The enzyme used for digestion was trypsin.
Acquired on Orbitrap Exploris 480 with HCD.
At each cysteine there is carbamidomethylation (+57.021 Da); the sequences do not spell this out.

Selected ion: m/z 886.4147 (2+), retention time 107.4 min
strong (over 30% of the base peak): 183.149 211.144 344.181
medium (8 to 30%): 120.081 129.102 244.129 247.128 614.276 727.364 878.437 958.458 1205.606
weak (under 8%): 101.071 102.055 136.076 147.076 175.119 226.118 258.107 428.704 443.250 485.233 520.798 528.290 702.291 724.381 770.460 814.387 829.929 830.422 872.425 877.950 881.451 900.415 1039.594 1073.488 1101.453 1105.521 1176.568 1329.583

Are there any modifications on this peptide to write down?
No, none.

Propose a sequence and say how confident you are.
DLQQEISDGDVEVPLD
Confidence in the match: 99%

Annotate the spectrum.
mz,ion
101.071,Imm-Q
102.055,Imm-E
247.128,y2
344.181,y3
443.250,y4
485.233,b4
614.276,b5
727.364,b6
814.387,b7
1101.453,b10
1329.583,b12

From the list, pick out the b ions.
b4, b5, b6, b7, b10 and b12.